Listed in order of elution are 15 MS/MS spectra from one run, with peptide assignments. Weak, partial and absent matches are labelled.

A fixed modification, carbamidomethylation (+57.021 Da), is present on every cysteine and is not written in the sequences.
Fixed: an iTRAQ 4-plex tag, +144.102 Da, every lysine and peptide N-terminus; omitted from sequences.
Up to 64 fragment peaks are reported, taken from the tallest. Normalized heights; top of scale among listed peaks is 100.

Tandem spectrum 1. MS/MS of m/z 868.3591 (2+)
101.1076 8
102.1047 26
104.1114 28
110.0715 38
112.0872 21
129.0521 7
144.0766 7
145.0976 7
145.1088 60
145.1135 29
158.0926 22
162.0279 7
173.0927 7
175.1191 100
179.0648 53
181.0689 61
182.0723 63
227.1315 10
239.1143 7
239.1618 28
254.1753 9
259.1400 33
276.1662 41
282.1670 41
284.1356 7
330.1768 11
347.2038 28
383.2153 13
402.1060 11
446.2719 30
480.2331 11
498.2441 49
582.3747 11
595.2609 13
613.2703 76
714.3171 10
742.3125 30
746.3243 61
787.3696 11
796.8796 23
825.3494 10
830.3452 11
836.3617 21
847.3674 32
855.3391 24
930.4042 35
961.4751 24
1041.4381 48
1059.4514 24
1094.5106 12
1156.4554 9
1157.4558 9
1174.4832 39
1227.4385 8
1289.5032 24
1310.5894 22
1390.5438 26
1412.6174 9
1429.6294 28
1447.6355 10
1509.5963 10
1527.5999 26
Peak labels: y1 (175.1191); y2 (276.1662); y3 (347.2038); y4 (446.2719); y6 (746.3243); y7 (847.3674); b1 (282.1670); b2 (383.2153); b3 (498.2441); b4 (613.2703); b5 (742.3125); y1-NH3 (158.0926); y2-NH3 (259.1400); y3-NH3 (330.1768); y7-NH3 (830.3452); y8-CH4SO (930.4042); y9-CH4SO (1059.4514); y10-CH4SO (1174.4832); y11-CH4SO (1289.5032); y12-CH4SO (1390.5438); b3-H2O (480.2331); b4-H2O (595.2609); b6-CH4SO (825.3494); a1 (254.1753); a5 (714.3171); p-CH4SO^2 (836.3617); internal AT-CO (145.0976); internal AT (173.0927); internal TGY(ph) (402.1060); imm. H (110.0715); imm. R-NH3 (112.0872); whole tag (145.1088)
Proposed sequence: HTDDEM(ox)TGY(ph)VATR
Estimated confidence: 80%
Close rivals: HTDDEM(ox)T(ph)GYVATR, 20%
The doubt is over which residue is modified.
Species: Mus musculus

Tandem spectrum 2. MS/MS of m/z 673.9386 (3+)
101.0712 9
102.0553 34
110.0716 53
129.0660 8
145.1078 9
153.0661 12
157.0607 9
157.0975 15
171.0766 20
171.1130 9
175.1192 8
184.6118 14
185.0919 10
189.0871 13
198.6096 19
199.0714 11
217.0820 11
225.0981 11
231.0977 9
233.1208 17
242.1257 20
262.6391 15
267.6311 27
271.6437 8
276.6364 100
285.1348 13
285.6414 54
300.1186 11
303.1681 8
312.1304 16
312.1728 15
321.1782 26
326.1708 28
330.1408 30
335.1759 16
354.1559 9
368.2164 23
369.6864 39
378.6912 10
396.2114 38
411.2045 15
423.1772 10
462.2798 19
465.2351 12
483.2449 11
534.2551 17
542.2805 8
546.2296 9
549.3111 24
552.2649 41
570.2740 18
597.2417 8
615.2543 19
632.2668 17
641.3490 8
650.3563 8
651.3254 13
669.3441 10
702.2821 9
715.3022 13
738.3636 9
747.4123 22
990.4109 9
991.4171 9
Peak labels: y3 (330.1408); b3 (396.2114); b3^2 (198.6096); b4 (483.2449); b4^2 (242.1257); b5 (570.2740); b5^2 (285.6414); b6 (669.3441); b6^2 (335.1759); b7^2 (378.6912); y3-H2O (312.1304); y5-H3PO4 (546.2296); b4-H2O (465.2351); b4-H2O^2 (233.1208); b5-H2O (552.2649); b5-H2O^2 (276.6364); b6-H2O^2 (326.1708); b7-H2O (738.3636); b7-H2O^2 (369.6864); a3 (368.2164); a5 (542.2805); a6 (641.3490); internal ST-H2O (171.0766); internal ST (189.0871); internal ES-H2O (199.0714); internal ES (217.0820); internal HS (225.0981); internal TE (231.0977); internal FH (285.1348); imm. E (102.0553); imm. H (110.0716); whole tag (145.1078)
Proposed sequence: GGHSSVSTESESSS(ph)FHSS
Estimated confidence: 30%
Close rivals: GGHSSVSTESESS(ph)SFHSS, 15%; GGHSSVS(ph)TESESSSFHSS, 15%; GGHSSVSTESES(ph)SSFHSS, 10%
The doubt is over which residue is modified.

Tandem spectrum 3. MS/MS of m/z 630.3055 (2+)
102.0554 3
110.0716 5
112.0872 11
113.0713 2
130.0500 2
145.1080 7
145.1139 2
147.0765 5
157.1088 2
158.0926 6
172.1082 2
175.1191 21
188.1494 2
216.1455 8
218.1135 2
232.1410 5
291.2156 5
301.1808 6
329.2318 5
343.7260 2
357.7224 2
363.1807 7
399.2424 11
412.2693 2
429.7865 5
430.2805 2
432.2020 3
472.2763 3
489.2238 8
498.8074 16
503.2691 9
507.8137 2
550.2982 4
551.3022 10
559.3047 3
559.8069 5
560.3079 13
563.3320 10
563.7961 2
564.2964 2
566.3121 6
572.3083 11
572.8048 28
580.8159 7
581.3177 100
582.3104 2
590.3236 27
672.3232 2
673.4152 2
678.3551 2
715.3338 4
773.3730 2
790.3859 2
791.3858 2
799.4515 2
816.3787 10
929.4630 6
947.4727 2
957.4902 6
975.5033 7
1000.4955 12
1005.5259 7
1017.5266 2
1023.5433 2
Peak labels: y1 (175.1191); y2 (232.1410); y3 (363.1807); b1 (216.1455); b2 (329.2318); b3 (430.2805); b5 (673.4152); y1-H2O (157.1088); y1-NH3 (158.0926); y4-H3PO4 (432.2020); y5-H3PO4 (489.2238); b3-H2O (412.2693); b7-H3PO4 (799.4515); a1 (188.1494); p-H3PO4^2 (581.3177); imm. R-NH3 (112.0872); whole tag (145.1080)
Proposed sequence: ALTSRGS(ph)MGR
Estimated confidence: 99%
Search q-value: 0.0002; Species: Mus musculus; Residues the ladder does not order: S4-R5, G6-S7

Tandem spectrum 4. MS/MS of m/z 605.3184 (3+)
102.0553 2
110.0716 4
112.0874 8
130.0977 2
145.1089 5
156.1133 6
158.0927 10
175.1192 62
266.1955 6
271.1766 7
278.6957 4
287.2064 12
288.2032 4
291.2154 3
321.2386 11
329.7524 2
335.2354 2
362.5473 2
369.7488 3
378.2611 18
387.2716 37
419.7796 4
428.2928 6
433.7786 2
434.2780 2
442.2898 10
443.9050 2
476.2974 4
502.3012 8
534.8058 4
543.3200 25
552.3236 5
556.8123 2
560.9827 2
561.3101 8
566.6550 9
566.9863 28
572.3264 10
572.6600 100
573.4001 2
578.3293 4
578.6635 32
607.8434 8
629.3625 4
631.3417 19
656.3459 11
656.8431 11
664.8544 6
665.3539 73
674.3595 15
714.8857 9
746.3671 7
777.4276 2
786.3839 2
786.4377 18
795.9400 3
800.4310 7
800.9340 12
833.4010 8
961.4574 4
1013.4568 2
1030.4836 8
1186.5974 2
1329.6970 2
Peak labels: y1 (175.1192); y2 (288.2032); y3 (387.2716); y4 (502.3012); y5 (631.3417); y6 (746.3671); y7 (833.4010); y8 (961.4574); b2^2 (287.2064); y1-NH3 (158.0927); y2-NH3 (271.1766); y9-H3PO4 (1030.4836); b2-NH3^2 (278.6957); b3-NH3^2 (335.2354); b4-H3PO4^2 (378.2611); b5-H3PO4^2 (442.2898); b7-H3PO4^2 (543.3200); b8-H3PO4^2 (607.8434); b9-H3PO4 (1329.6970); b9-H3PO4^2 (665.3539); b10-H3PO4^2 (714.8857); p-H3PO4^3 (572.6600); imm. E (102.0553); imm. R-NH3 (112.0874); whole tag (145.1089)
Proposed sequence: KRLS(ph)QSDEDVIR
Estimated confidence: 99%
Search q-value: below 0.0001; Species: Mus musculus; Residues the ladder does not order: K1-R2, L3-S4

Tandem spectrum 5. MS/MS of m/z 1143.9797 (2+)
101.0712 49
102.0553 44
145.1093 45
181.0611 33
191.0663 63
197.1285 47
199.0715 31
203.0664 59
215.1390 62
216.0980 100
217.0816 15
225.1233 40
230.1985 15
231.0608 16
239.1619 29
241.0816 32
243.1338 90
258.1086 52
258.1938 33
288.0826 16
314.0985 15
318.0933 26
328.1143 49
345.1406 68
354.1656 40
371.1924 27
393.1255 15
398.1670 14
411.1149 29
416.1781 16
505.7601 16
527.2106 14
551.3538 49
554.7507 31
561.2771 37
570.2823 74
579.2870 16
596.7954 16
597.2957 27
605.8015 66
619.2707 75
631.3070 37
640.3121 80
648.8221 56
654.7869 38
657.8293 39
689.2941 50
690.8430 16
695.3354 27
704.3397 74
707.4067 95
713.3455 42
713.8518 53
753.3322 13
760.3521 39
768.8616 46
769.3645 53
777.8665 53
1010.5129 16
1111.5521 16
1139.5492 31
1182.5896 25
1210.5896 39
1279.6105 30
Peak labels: y2 (191.0663); y4 (393.1255); b1 (258.1938); b3 (551.3538); b9^2 (619.2707); b10^2 (654.7869); y3-H2O (288.0826); b5-H2O (707.4067); b8-H3PO4 (1010.5129); b9-H3PO4 (1139.5492); b9-H3PO4^2 (570.2823); b10-H3PO4 (1210.5896); b10-H3PO4^2 (605.8015); b11-H2O^2 (689.2941); b12-H3PO4^2 (713.3455); b12-H2O^2 (753.3322); b13-H3PO4^2 (777.8665); a1 (230.1985); internal SDD (318.0933); internal SQE (345.1406); internal QEL (371.1924); internal EASQ (416.1781); imm. Q (101.0712); imm. E (102.0553); whole tag (145.1093); b12-H3PO4^2+i (713.8518)
Proposed sequence: IHRSSSS(ph)EEASQELESDDG
Estimated confidence: 30%
Close rivals: IHRSSS(ph)SEEASQELESDDG, 25%; IHRSS(ph)SSEEASQELESDDG, 25%; IHRS(ph)SSSEEASQELESDDG, 15%
The doubt is over which residue is modified.
Species: Mus musculus

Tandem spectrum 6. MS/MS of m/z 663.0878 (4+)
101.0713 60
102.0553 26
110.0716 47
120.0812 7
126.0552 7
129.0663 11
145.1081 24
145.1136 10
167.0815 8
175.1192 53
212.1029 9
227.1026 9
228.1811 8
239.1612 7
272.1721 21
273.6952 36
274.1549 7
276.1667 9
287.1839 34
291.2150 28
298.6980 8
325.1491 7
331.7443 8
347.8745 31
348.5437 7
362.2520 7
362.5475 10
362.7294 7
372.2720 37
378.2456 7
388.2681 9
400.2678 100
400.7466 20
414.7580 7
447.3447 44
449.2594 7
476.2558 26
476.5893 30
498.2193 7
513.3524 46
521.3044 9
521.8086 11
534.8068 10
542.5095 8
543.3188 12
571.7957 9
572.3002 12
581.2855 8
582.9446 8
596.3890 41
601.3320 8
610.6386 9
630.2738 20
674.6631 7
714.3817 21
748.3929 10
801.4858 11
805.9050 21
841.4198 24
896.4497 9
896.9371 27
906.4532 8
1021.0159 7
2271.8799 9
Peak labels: y1 (175.1192); y5^2 (400.7466); y7^2 (543.3188); y7^3 (362.5475); y10^3 (476.2558); b2 (287.1839); b3 (400.2678); b4 (513.3524); y7-NH3^2 (534.8068); y11-H3PO4^2 (748.3929); y12-H3PO4^2 (805.9050); y13-H3PO4^2 (841.4198); b5-H2O (596.3890); a3 (372.2720); imm. Q (101.0713); imm. E (102.0553); whole tag (145.1081); y10^3+i (476.5893)
Proposed sequence: AALLTQQADS(ph)PEDREPQQKR
Estimated confidence: 99%
Species: Mus musculus; Residues the ladder does not order: A1-A2, T5-S10, P11-D13, R14-E15, P16-K19

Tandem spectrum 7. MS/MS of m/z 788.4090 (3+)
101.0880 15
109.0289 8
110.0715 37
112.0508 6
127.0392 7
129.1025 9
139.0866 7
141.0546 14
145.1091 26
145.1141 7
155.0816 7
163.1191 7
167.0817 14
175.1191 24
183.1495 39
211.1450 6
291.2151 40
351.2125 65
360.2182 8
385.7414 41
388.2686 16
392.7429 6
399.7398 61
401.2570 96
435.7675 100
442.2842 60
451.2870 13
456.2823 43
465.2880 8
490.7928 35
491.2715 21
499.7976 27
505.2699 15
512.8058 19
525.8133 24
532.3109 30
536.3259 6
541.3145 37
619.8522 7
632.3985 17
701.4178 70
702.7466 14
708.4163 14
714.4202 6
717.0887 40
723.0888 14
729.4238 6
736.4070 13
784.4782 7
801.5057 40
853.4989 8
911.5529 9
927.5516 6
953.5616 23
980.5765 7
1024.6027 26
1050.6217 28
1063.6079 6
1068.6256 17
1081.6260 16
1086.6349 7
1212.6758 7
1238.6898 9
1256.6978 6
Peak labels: y1 (291.2151); y6 (801.5057); y6^2 (401.2570); b3 (632.3985); b6^2 (505.2699); y6-NH3 (784.4782); y6-NH3^2 (392.7429); y7-H3PO4^2 (435.7675); y9-H3PO4 (1068.6256); y11-H3PO4 (1256.6978); b4-H3PO4 (701.4178); b4-H3PO4^2 (351.2125); b5-H3PO4^2 (399.7398); b6-H3PO4 (911.5529); b6-H3PO4^2 (456.2823); b7-H3PO4^2 (499.7976); internal PG (155.0816); internal PI-CO (183.1495); internal PI (211.1450); whole tag (145.1091)
Proposed sequence: SKQS(ph)PISTPTS(ph)PGSLRK
Estimated confidence: 95%
Species: Mus musculus; Residues the ladder does not order: S1-Q3, S4-I6, S7-S11, P12-R16

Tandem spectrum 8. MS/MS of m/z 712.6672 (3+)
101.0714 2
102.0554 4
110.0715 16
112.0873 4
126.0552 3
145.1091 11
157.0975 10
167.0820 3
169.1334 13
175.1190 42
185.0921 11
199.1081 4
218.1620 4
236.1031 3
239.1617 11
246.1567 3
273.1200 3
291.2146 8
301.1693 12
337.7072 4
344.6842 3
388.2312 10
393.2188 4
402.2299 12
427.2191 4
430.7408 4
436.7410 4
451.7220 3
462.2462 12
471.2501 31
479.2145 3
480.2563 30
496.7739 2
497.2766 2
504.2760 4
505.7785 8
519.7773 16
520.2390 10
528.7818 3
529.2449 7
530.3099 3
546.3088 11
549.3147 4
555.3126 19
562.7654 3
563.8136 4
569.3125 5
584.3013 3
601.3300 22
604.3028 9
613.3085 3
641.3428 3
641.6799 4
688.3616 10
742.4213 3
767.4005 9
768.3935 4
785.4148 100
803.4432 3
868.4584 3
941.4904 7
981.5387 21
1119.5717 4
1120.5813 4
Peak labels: y1 (175.1190); y4 (504.2760); y5 (601.3300); y5^2 (301.1693); y6 (688.3616); y6^2 (344.6842); y7 (785.4148); y9 (981.5387); b1 (246.1567); y2-NH3 (273.1200); y5-NH3 (584.3013); y7-H2O (767.4005); y7-NH3 (768.3935); b4-H3PO4^2 (337.7072); b5-H3PO4 (803.4432); b5-H3PO4^2 (402.2299); b7-H3PO4^2 (529.2449); a1 (218.1620); internal PS-CO (157.0975); internal PS-H2O (167.0820); internal PS (185.0921); internal PT (199.1081); internal PTLD (427.2191); imm. E (102.0554); imm. R-NH3 (112.0873); whole tag (145.1091)
Proposed sequence: TS(ph)SKESS(ph)PVPSPTLDR
Estimated confidence: 50%
Close rivals: TSS(ph)KESS(ph)PVPSPTLDR, 30%; TS(ph)SKES(ph)SPVPSPTLDR, 10%
The doubt is over which residue is modified.
Species: Mus musculus

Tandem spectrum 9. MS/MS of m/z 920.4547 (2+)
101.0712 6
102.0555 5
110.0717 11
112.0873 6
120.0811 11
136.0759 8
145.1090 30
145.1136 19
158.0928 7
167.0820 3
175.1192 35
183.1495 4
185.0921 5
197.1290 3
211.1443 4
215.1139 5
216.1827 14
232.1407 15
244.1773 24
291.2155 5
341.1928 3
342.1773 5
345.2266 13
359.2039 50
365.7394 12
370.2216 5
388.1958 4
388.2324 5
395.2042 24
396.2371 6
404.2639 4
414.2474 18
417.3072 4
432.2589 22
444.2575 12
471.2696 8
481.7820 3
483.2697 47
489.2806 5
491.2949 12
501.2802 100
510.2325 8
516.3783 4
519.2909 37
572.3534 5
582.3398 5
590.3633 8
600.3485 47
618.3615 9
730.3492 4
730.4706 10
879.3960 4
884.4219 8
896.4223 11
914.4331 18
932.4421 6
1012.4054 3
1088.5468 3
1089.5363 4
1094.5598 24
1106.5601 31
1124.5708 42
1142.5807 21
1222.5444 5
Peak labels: y1 (175.1192); y3 (359.2039); y10 (1012.4054); y12 (1222.5444); b1 (244.1773); b2 (345.2266); b3 (432.2589); b4 (519.2909); b5 (618.3615); y1-NH3 (158.0928); y3-H2O (341.1928); y3-NH3 (342.1773); y8-H3PO4 (730.3492); y10-H3PO4 (914.4331); y12-H3PO4 (1124.5708); b3-H2O (414.2474); b4-H2O (501.2802); b5-H2O (600.3485); a1 (216.1827); a3 (404.2639); a4 (491.2949); a5 (590.3633); internal PS-H2O (167.0820); internal PL-CO (183.1495); internal PS (185.0921); internal VP (197.1290); internal PL (211.1443); imm. R-NH3 (112.0873); whole tag (145.1090)
Proposed sequence: VTSSVPLPSGGTSS(ph)PSR
Estimated confidence: 85%
Close rivals: VTSSVPLPSGGT(ph)SSPSR, 5%; VTSSVPLPSGGTS(ph)SPSR, 5%
The doubt is over which residue is modified.
Species: Mus musculus; Residues the ladder does not order: P6-L7, P8-S14, P15-S16

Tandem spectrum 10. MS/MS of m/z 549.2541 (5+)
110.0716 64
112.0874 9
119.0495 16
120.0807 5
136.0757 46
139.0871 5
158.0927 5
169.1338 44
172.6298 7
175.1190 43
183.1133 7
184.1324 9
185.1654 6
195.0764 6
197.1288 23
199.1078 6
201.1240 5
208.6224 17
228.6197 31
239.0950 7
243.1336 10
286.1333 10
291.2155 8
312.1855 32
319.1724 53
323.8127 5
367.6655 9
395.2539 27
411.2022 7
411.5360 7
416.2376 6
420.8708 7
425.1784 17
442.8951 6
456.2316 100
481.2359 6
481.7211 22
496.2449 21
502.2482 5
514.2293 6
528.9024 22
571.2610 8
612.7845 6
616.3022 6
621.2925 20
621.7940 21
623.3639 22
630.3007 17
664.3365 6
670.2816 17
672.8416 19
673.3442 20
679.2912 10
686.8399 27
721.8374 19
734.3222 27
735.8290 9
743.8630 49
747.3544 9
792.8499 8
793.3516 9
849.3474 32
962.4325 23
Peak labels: y1 (175.1190); y3 (319.1724); y4 (456.2316); y4^2 (228.6197); y5 (571.2610); y5^2 (286.1333); y6 (734.3222); y6^2 (367.6655); y7 (849.3474); y7^2 (425.1784); y8 (962.4325); y8^2 (481.7211); b2 (416.2376); b2^2 (208.6224); b10^2 (679.2912); b11^2 (735.8290); b12^2 (792.8499); b12^3 (528.9024); y1-NH3 (158.0927); b3-H3PO4^2 (243.1336); b5-H3PO4 (747.3544); b10-H3PO4^2 (630.3007); b10-H2O^2 (670.2816); b11-H3PO4^2 (686.8399); b12-H3PO4^2 (743.8630); internal PV-CO (169.1338); internal SL-H2O (183.1133); internal PV (197.1288); internal SL (201.1240); imm. H (110.0716); imm. R-NH3 (112.0874); imm. F (120.0807); imm. Y (136.0757); b12^2+i (793.3516)
Proposed sequence: RDS(ph)FDDRGPSLNPVLDYDHGSR
Estimated confidence: 98%
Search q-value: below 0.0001; Residues the ladder does not order: R1-D2, S3-S10, P13-V14, G20-S21

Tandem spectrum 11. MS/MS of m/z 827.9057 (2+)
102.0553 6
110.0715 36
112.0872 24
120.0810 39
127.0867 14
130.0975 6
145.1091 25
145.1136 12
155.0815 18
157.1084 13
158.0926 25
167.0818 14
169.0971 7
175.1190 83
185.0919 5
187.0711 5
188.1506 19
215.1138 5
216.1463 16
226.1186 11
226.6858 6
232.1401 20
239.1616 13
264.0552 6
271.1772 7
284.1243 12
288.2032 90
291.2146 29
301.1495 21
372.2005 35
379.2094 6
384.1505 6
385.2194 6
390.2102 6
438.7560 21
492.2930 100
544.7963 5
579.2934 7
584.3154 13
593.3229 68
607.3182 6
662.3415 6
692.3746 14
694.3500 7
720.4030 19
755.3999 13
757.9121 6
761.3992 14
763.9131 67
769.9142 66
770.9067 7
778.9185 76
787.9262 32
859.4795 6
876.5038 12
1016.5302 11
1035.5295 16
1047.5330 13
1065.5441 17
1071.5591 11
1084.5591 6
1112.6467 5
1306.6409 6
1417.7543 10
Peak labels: y1 (175.1190); y2 (232.1401); y3 (379.2094); y4 (492.2930); y5 (607.3182); y6 (720.4030); y7 (876.5038); y7^2 (438.7560); y9^2 (544.7963); y10^2 (593.3229); b1 (216.1463); y1-H2O (157.1084); y1-NH3 (158.0926); y2-NH3 (215.1138); y7-NH3 (859.4795); y9-NH3 (1071.5591); y10-H2O^2 (584.3154); b3-H3PO4 (372.2005); b9-H3PO4 (1065.5441); a1 (188.1506); p-H3PO4^2 (778.9185); internal DRI (385.2194); internal PPDRID (694.3500); imm. R-NH3 (112.0872); imm. F (120.0810); whole tag (145.1091)
Proposed sequence: ASS(ph)PPDRIDIFGR
Estimated confidence: 95%
Species: Mus musculus; Residues the ladder does not order: S2-S3, P5-D6

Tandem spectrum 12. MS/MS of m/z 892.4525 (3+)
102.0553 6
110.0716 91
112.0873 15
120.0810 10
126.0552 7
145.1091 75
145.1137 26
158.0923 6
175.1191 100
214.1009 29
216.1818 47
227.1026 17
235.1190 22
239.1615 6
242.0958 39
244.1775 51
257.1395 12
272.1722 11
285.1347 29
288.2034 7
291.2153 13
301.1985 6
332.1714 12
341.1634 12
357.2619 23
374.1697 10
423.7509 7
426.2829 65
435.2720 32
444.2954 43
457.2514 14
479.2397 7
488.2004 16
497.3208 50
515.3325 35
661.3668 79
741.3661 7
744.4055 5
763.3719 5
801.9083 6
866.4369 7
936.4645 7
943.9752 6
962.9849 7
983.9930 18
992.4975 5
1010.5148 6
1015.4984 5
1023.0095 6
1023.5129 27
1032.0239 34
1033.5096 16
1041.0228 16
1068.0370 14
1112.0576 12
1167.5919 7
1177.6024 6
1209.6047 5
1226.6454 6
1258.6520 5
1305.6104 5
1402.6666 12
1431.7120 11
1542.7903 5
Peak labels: y1 (175.1191); y2 (288.2034); y3 (435.2720); y5 (661.3668); b1 (244.1775); b2 (357.2619); b3 (444.2954); b4 (515.3325); b7^2 (423.7509); y1-NH3 (158.0923); y6-H3PO4 (744.4055); y14-H3PO4^2 (866.4369); y17-H3PO4^2 (1032.0239); y20-H3PO4^2 (1167.5919); b3-H2O (426.2829); b4-H2O (497.3208); a1 (216.1818); internal PE (227.1026); internal PH (235.1190); internal HF-CO (257.1395); internal HF (285.1347); internal PPH (332.1714); internal PEF (374.1697); internal PPHF (479.2397); internal PPHFHF (763.3719); imm. E (102.0553); imm. H (110.0716); imm. R-NH3 (112.0873); imm. F (120.0810); whole tag (145.1091)
Proposed sequence: VLSAPPHFHFGQTNRT(ph)PEFLR
Estimated confidence: 90%
Species: Mus musculus; Residues the ladder does not order: P5-H7, F8-T16, P17-E18

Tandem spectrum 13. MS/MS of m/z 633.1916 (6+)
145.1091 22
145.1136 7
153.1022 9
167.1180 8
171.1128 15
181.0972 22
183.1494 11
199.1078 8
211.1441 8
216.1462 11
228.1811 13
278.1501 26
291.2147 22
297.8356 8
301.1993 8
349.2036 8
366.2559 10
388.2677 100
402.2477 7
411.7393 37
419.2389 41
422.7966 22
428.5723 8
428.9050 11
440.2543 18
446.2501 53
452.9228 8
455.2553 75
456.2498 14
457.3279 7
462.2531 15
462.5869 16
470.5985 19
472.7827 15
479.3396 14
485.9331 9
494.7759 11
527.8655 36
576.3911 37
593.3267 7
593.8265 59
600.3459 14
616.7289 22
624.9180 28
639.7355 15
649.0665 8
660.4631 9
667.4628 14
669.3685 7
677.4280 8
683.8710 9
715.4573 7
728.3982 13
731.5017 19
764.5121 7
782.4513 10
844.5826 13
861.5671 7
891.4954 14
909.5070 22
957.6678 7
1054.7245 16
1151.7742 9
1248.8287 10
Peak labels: y1 (291.2147); y2 (388.2677); y3 (660.4631); y4 (731.5017); y4^2 (366.2559); y5 (844.5826); y5^2 (422.7966); y6 (957.6678); y6^2 (479.3396); y7 (1054.7245); y7^2 (527.8655); y8 (1151.7742); y8^2 (576.3911); y9 (1248.8287); y9^2 (624.9180); y13^3 (616.7289); b1 (216.1462); b5^2 (411.7393); b6 (909.5070); b6^2 (455.2553); b6-H2O (891.4954); b6-H2O^2 (446.2501); b7-H2O^2 (494.7759); b9-H3PO4^2 (593.8265); b12-H3PO4^2 (728.3982); internal PT-CO (171.1128); internal PT-H2O (181.0972); internal PL-CO (183.1494); internal PT (199.1078); internal PL (211.1441); internal KE (402.2477); internal LAK (457.3279); internal PTKE (600.3459); internal PLLAK (667.4628); internal PPLLAK (764.5121); whole tag (145.1091)
Proposed sequence: AYGNKSPPT(ph)PTALLS(ph)PTKEPPPLLAKPK
Estimated confidence: 55%
Close rivals: AYGNKS(ph)PPTPTALLS(ph)PTKEPPPLLAKPK, 20%; AYGNKSPPT(ph)PTALLSPT(ph)KEPPPLLAKPK, 10%
The doubt is over which residue is modified.
Species: Mus musculus

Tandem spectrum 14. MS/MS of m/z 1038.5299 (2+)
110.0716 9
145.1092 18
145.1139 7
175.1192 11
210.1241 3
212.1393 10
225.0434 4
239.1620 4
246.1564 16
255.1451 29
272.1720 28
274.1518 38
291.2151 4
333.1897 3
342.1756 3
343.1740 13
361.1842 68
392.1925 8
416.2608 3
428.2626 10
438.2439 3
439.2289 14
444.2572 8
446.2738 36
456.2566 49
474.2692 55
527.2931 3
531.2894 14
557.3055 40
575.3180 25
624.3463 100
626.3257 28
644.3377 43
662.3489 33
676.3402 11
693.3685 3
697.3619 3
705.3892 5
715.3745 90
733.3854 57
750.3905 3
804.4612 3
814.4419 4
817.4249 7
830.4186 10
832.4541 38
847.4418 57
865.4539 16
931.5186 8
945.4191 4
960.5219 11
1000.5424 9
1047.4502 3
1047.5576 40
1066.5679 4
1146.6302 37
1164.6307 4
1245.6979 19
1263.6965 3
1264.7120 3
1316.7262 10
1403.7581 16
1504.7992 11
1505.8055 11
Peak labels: y1 (175.1192); y2 (272.1720); y4 (456.2566); y5 (527.2931); y6 (624.3463); y9 (945.4191); b1 (274.1518); b2 (361.1842); b3 (474.2692); b4 (575.3180); b5 (662.3489); b6 (733.3854); b7 (832.4541); b8 (931.5186); y2-NH3 (255.1451); y3-NH3 (342.1756); y4-H2O (438.2439); y4-NH3 (439.2289); y7-H3PO4 (693.3685); y8-H3PO4 (750.3905); y9-H3PO4 (847.4418); y10-H3PO4 (960.5219); y11-H3PO4 (1047.5576); y12-H3PO4 (1146.6302); y13-H3PO4 (1245.6979); y14-H3PO4 (1316.7262); y15-H3PO4 (1403.7581); b2-H2O (343.1740); b4-H2O (557.3055); b5-H2O (644.3377); b6-H2O (715.3745); b7-H2O (814.4419); b9-H2O (1000.5424); a1 (246.1564); a2 (333.1897); a3 (446.2738); a6 (705.3892); a7 (804.4612); whole tag (145.1092)
Proposed sequence: ESITSAVVSLPGS(ph)PAPSPR
Estimated confidence: 98%
Species: Mus musculus; Residues the ladder does not order: S9-L10, P11-S13, P16-S17

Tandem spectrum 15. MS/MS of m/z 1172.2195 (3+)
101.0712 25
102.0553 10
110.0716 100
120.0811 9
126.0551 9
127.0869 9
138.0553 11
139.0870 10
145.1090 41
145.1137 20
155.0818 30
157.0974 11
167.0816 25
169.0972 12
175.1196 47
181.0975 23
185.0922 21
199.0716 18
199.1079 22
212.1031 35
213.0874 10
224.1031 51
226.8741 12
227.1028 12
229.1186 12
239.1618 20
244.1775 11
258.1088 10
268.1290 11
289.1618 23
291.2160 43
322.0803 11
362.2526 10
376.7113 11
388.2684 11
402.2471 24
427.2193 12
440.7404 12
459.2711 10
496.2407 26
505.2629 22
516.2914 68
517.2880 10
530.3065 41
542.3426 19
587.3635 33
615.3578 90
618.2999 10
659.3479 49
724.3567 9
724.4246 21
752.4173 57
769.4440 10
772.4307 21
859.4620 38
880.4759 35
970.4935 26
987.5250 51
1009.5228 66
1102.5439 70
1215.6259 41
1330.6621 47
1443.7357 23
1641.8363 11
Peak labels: y1 (175.1196); y2 (289.1618); y3 (402.2471); y4 (530.3065); y5 (659.3479); y6 (772.4307); y7 (859.4620); y8 (987.5250); y9 (1102.5439); y10 (1215.6259); y11 (1330.6621); y12 (1443.7357); y14 (1641.8363); b1 (244.1775); b3 (459.2711); b4 (516.2914); b5 (615.3578); b6 (752.4173); b6^2 (376.7113); b7 (880.4759); b7^2 (440.7404); b8 (1009.5228); b8^2 (505.2629); y8-NH3 (970.4935); b13-H3PO4^2 (724.3567); a5 (587.3635); a6 (724.4246); internal PG-CO (127.0869); internal PG (155.0818); internal GV (157.0974); internal SP-H2O (167.0816); internal PT-H2O (181.0975); internal SP (185.0922); internal PT (199.1079); internal PN (212.1031); internal EP (227.1028); internal LD (229.1186); internal QE (258.1088); internal PTLD (427.2193); imm. Q (101.0712); imm. E (102.0553); imm. H (110.0716); whole tag (145.1090)
Proposed sequence: VTNGVHQEPNTGS(ph)SPGSPTLDIDQSIEQLNR
Estimated confidence: 30%
Close rivals: VTNGVHQEPNT(ph)GSSPGSPTLDIDQSIEQLNR, 25%; VTNGVHQEPNTGSS(ph)PGSPTLDIDQSIEQLNR, 20%; VTNGVHQEPNTGSSPGS(ph)PTLDIDQSIEQLNR, 20%
The doubt is over which residue is modified.
Species: Mus musculus

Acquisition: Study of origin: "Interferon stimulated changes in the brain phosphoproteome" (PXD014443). Sampled organism(s): Mus musculus. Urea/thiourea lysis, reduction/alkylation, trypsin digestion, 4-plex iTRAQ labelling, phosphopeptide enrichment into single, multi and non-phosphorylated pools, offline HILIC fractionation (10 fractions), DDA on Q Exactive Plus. Conditions of this sample: material: primary astrocytes; extract: singly phosphorylated peptides; fraction: 2. Proteins were proteolysed with trypsin.